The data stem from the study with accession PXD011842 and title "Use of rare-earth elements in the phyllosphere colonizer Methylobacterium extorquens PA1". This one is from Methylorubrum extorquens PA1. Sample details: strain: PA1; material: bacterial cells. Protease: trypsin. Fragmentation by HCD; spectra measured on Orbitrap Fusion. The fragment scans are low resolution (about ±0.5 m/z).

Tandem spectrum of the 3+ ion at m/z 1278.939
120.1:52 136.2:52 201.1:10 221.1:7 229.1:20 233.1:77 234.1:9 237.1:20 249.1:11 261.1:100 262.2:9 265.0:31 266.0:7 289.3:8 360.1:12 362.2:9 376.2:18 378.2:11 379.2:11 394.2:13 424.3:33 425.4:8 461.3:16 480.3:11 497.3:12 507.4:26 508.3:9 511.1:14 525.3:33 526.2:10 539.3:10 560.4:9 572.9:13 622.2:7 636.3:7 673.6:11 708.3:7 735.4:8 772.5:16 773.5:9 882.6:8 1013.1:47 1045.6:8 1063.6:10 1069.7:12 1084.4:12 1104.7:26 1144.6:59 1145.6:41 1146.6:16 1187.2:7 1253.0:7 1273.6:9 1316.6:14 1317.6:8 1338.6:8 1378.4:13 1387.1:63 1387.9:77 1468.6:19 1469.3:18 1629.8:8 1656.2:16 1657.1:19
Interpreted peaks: 461.3 y4, 560.4 y5, 673.6 y6, 772.5 y7, 1144.6 y10, 572.9 y10 2+, 1316.6 y12, 1253.0 y23 2+, 1338.6 y25 2+, 1387.1 y26 2+, 1468.6 y27 2+, 1656.2 y30 2+, 261.1 b2, 424.3 b3, 525.3 b4, 622.2 b5, 1063.6 b8, 507.4 b4-H2O, 735.4 b6-H2O, 882.6 b7-H2O, 1045.6 b8-H2O, 233.1 a2, 497.3 a4, 120.1 F immonium, 136.2 Y immonium, 425.4 b3 isotope, 508.3 b4-H2O isotope, 526.2 b4 isotope, 773.5 y7 isotope, 1145.6 y10 isotope, 1317.6 y12 isotope
Possible sequences:
* FLYTPMFYPGNYGFIPHTLSGDGDPC(+57.02)DVLVANTR	highly likely, 90%
Molecular formula: C176H252N42O51S2 | Monoisotopic mass: 3833.7858 Da | Bonds covered: 14 of 33 | Protein match: Inorganic pyrophosphatase (ppa, A0A1S1P3D7) | Protein's organism: Methylorubrum extorquens